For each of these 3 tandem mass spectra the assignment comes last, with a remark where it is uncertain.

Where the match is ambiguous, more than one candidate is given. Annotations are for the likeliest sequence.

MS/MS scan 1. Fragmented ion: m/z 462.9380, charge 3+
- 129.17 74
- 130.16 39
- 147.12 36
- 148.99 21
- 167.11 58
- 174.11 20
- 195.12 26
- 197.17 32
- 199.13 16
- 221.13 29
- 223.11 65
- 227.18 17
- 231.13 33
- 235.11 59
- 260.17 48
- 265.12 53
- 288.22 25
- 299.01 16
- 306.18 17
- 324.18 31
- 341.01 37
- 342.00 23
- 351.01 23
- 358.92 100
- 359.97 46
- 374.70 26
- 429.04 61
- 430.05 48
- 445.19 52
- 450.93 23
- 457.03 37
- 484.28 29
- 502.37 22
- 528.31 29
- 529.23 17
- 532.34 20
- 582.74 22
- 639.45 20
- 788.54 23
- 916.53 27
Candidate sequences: no peptide assigned

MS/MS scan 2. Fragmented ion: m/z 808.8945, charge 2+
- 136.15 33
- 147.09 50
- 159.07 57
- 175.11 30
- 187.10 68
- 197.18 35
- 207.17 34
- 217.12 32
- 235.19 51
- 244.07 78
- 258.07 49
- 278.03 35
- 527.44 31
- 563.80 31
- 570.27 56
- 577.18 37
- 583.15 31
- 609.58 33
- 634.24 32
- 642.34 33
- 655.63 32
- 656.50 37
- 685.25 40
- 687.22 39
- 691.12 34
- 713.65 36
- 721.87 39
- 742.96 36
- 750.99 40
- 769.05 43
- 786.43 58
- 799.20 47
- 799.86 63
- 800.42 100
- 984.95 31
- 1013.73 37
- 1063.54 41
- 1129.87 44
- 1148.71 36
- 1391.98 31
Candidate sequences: unassigned

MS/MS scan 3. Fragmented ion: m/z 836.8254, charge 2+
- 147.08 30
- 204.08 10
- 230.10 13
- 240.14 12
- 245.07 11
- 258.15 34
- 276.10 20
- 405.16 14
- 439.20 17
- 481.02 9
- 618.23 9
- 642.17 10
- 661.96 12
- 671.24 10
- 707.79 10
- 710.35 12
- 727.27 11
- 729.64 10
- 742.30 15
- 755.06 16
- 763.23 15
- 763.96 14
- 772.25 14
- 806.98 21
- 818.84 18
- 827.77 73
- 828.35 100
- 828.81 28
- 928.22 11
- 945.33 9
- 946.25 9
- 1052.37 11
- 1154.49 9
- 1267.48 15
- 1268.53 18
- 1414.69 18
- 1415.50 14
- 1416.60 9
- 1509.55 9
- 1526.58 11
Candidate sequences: not identified

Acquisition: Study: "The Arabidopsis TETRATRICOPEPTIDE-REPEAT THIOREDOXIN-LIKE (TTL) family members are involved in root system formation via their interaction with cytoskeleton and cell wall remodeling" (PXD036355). The sample derives from Arabidopsis thaliana. Two-week-old seedlings expressing TTL3-GFP or free GFP; anti-GFP microbead immunoprecipitation, SDC elution, reduction/alkylation, SP3 digestion, C18 stage-tip desalting; 50 cm PepMap C18 nanoLC on Orbitrap Fusion with CID and HCD ion-trap MS/MS. Protease: trypsin. The spectra were recorded on Orbitrap Fusion. Fragment tolerance: 0.5 m/z.